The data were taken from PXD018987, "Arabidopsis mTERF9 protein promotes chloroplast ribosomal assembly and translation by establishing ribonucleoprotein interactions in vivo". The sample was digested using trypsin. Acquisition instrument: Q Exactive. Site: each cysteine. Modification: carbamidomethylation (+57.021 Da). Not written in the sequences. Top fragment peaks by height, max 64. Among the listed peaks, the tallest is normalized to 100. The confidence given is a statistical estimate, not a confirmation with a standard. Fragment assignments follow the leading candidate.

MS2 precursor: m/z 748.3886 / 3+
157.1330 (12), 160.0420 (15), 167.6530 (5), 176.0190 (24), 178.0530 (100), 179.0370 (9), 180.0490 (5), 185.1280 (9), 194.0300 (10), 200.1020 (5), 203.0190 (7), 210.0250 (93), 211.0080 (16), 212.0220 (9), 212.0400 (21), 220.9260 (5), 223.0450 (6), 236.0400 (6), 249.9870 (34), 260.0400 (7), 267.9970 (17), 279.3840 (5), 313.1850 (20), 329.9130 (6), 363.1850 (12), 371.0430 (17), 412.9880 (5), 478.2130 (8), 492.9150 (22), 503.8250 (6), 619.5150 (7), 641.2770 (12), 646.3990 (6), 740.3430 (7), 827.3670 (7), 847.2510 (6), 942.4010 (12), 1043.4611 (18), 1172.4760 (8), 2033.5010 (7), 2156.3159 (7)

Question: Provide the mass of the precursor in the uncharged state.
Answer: 2242.144 Da; that is (m/z − 1.00728) times 3.

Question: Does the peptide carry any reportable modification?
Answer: None to report.

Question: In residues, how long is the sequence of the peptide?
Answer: It contains 19 residues.

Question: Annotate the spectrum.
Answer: 313.1850 b3, 1043.4611 y9, 641.2770 y5, 363.1850 y3, 942.4010 y8, 157.1330 a2, 185.1280 b2, 478.2130 y4, 1172.4760 y10, 740.3430 y6, 827.3670 y7

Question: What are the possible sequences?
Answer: IAQLKKELFETDSVYDSEK
Chance of being right: 99%